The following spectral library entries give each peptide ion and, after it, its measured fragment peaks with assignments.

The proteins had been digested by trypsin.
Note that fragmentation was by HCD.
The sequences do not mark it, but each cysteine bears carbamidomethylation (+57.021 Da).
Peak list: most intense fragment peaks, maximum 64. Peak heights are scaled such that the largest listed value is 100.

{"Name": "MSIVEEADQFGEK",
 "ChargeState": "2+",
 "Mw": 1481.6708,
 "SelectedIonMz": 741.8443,
 "ms2": [[104.053,30,"Imm-M"],[110.072,20],[120.081,39,"Imm-F"],[129.103,37,"y1-H2O"],[130.086,25,"y1-NH3"],[133.044,18],[136.076,30],[143.082,8],[146.064,11],[147.113,43,"y1"],[157.098,13],[158.093,37],[161.038,10],[171.113,12],[173.128,19,"int SI-CO"],[175.119,13],[185.092,10],[185.165,32,"int IV-CO"],[186.088,30],[191.085,29,"a2"],[199.181,10],[201.070,26,"b2-H2O"],[201.123,32,"int SI"],[213.160,15,"int IV"],[217.082,9],[219.080,55,"b2"],[229.099,10],[229.119,14,"int VE"],[240.134,12],[246.127,100],[260.197,13],[274.122,40],[299.171,21],[314.154,68,"b3-H2O"],[332.164,34,"b3"],[333.177,26,"y3"],[387.207,8],[403.237,10],[446.226,13],[478.270,11],[480.246,31,"y4"],[591.277,11,"y5-NH3"],[608.305,17,"y5"],[723.327,14,"y6"],[778.333,22],[794.367,28,"y7"],[818.852,10],[819.367,13],[862.376,9],[862.874,11],[877.403,19],[908.471,8],[919.417,8],[923.411,38,"y8"],[975.953,11],[976.456,23],[995.502,8],[1034.449,10,"y9-H2O"],[1052.453,63,"y9"],[1097.569,8],[1151.524,46,"y10"],[1183.586,24],[1184.604,18],[1264.603,9,"y11"]]}
Conf.: firm, 99%

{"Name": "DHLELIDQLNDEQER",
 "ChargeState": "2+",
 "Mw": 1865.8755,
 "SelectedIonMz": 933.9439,
 "ms2": [[129.103,4],[130.086,5],[136.076,19],[138.055,4],[147.113,8],[158.092,4,"y1-NH3"],[175.119,23,"y1"],[183.150,4],[185.093,5],[204.087,4],[216.098,17],[225.098,10,"a2"],[228.135,5,"int LN"],[235.082,9,"b2-H2O"],[236.067,9],[237.135,5],[243.134,5,"int LE"],[251.150,5,"int HL"],[253.094,100,"b2"],[304.166,4,"y2"],[348.167,12,"b3-H2O"],[356.221,6,"int LEL"],[361.182,10],[366.178,51,"b3"],[408.188,6],[493.289,4],[495.222,46,"b4"],[512.198,6],[561.265,16,"y4"],[580.309,7,"a5"],[608.305,33,"b5"],[671.374,4],[671.862,5],[676.283,4,"y5"],[721.390,9,"b6"],[752.875,6],[755.627,5],[790.330,15,"y6"],[810.394,5],[837.425,6],[877.876,6],[903.415,7,"y7"],[925.462,6],[925.948,5],[931.450,9],[964.469,5,"b8"],[984.421,5],[1014.454,12,"y8-NH3"],[1031.479,24,"y8"],[1100.548,5],[1117.593,8],[1146.509,33,"y9"],[1259.588,34,"y10"],[1261.587,6],[1372.657,26,"y11"],[1401.707,8],[1464.508,6],[1483.724,6,"y12-H2O"],[1501.709,29,"y12"],[1503.726,19],[1614.812,17,"y13"],[1615.803,21,"y13 13C"],[1630.783,7],[1692.863,5]]}
Conf.: firm, 99%

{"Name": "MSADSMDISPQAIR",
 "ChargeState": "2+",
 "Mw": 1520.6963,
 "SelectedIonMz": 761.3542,
 "ms2": [[110.072,32],[120.081,16],[129.102,33],[130.086,19],[133.043,15],[136.076,21],[143.119,8],[146.064,19],[147.113,27],[155.118,10],[159.076,16,"int SA"],[159.092,9],[171.113,8],[173.128,9,"int IS-CO"],[175.120,43,"y1"],[183.150,33],[185.129,10,"int AI"],[187.072,8,"int AD"],[191.085,32,"a2"],[199.181,8],[201.070,29,"b2-H2O"],[201.124,14,"int IS"],[203.066,8,"int DS"],[203.084,8],[203.121,12],[209.104,29],[211.144,9],[219.080,39,"b2"],[226.119,9,"int PQ"],[258.146,12],[260.197,11],[272.105,29,"b3-H2O"],[273.135,12],[274.103,28,"int SAD"],[276.156,11],[288.203,9,"y2"],[301.130,16],[316.170,9],[326.171,14],[334.107,11,"int DSM"],[387.211,17],[405.143,14,"b4"],[415.230,29],[474.166,10,"b5-H2O"],[501.295,9],[567.324,12,"y5-NH3"],[584.352,59,"y5"],[671.385,100,"y6"],[699.369,9],[721.348,10],[784.467,60,"y7"],[864.424,11],[899.494,84,"y8"],[907.442,12],[978.497,18],[1030.542,40,"y9"],[1117.565,44,"y10"],[1232.590,26,"y11"],[1233.615,17],[1303.619,17,"y12"],[1352.684,27],[1353.706,20],[1354.675,8],[1390.642,11]]}
Conf.: firm, 99%

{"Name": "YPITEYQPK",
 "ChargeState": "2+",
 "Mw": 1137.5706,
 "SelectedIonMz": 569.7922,
 "ms2": [[84.045,9,"Imm-E-H2O"],[84.081,15,"Imm-K-NH3"],[86.097,100,"Imm-L/I"],[101.071,7,"Imm-Q"],[102.055,10,"Imm-E"],[110.072,15],[120.081,30],[127.051,5],[129.102,20,"y1-H2O"],[130.087,9,"y1-NH3"],[131.082,7],[133.043,21],[135.039,21],[136.076,63,"Imm-Y"],[147.113,21,"y1"],[157.134,5],[159.077,5],[159.113,6],[166.087,5],[169.134,6],[173.129,17],[175.119,14],[183.149,36],[186.087,6],[187.108,11],[201.124,8],[204.135,6],[211.144,11],[212.103,15],[215.139,26],[218.059,6],[219.149,20],[220.054,10],[227.103,6],[231.097,7],[233.129,10,"a2"],[235.144,7],[243.134,22],[244.165,19,"y2"],[247.144,17],[258.145,15],[261.124,8,"b2"],[298.142,7],[301.187,32],[311.168,5],[322.188,6],[347.159,6],[355.196,7,"y3-NH3"],[367.128,6],[372.224,11,"y3"],[384.143,6],[385.138,18],[385.212,5],[488.261,7,"y8++"],[598.323,30],[628.317,21],[647.313,13],[727.387,10],[765.378,22,"y6"],[769.418,14],[878.462,8,"y7"],[890.451,11],[896.488,8],[940.394,9]]}
Conf.: firm, 99%

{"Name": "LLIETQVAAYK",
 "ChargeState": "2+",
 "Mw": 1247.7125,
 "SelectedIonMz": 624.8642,
 "ms2": [[87.101,6],[101.072,6,"Imm-Q"],[102.056,3,"Imm-E"],[110.072,5],[120.081,5],[129.103,7,"y1-H2O"],[130.087,5,"y1-NH3"],[136.076,8,"Imm-Y"],[143.118,2,"int VA-CO"],[147.113,11,"y1"],[171.113,2,"int VA"],[175.119,5],[183.113,2],[197.129,2],[199.181,100,"a2"],[201.124,7],[215.139,13,"int IE-CO"],[227.176,64,"b2"],[229.118,2],[230.113,9,"int TQ"],[242.150,5,"int VAA"],[243.134,15,"int IE"],[282.145,2],[310.177,10,"y2"],[323.136,2],[329.183,3,"int TQV"],[340.259,3,"b3"],[341.146,6,"int ETQ-H2O"],[341.220,3],[353.183,2],[359.156,4,"int ETQ"],[381.213,12,"y3"],[398.218,2],[400.222,3,"int TQVA"],[440.214,3],[452.250,17,"y4"],[454.231,3],[458.221,3,"int ETQV"],[471.256,3],[472.242,3,"int IETQ"],[488.320,2],[502.776,3,"y9-H2O++"],[511.251,4],[529.265,4],[551.319,10,"y5"],[559.358,4],[571.309,2],[582.290,3],[600.299,6],[605.306,9],[630.392,4],[642.350,3],[662.355,3,"y6-NH3"],[679.375,6,"y6"],[713.383,2],[780.425,26,"y7"],[802.389,2],[891.457,8,"y8-H2O"],[909.468,33,"y8"],[1005.531,2,"y9-NH3"],[1019.474,3],[1022.552,33,"y9"],[1135.647,3],[1136.640,3]]}
Conf.: firm, 99%

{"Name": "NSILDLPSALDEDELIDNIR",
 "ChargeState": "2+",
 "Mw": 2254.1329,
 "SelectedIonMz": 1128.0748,
 "ms2": [[174.088,5,"a2"],[175.119,6,"y1"],[177.756,3],[177.867,4],[184.072,3,"b2-H2O"],[201.124,8,"int SI"],[202.082,11,"b2"],[228.134,4,"int NI"],[229.119,7,"int LD"],[233.127,4],[270.146,4],[286.104,5],[287.172,5,"a3"],[297.155,13,"b3-H2O"],[298.138,4,"b3-NH3"],[304.113,6],[315.166,29,"b3"],[342.202,6,"int ILD"],[343.162,6,"int IDN"],[383.230,5],[385.174,10],[402.247,21,"y3"],[403.184,8],[411.225,7,"b4-NH3"],[412.182,5],[428.252,7,"b4"],[430.194,3],[439.216,3],[456.244,4,"int LIDN"],[484.241,7,"int PSALD"],[502.252,5],[517.275,6,"y4"],[525.267,9,"b5-H2O"],[526.258,6,"b5-NH3"],[534.226,3],[543.280,14,"b5"],[551.259,4],[611.338,3],[630.353,3,"y5"],[656.367,4,"b6"],[664.346,5],[743.442,4,"y6"],[779.369,4],[800.401,5,"y14++"],[872.484,7,"y7"],[878.434,4],[966.484,3],[987.517,5,"y8"],[1105.541,3],[1116.542,9,"y9"],[1231.575,12,"y10"],[1291.670,3],[1335.661,3],[1344.663,9,"y11"],[1349.200,4],[1415.711,5,"y12"],[1502.742,6,"y13"],[1503.738,7,"y13 13C"],[1581.791,3,"y14-H2O"],[1582.760,7,"y14-NH3"],[1599.789,100,"y14"],[1712.874,8,"y15"],[1827.902,17,"y16"],[1941.014,5,"y17"]]}
Conf.: firm, 99%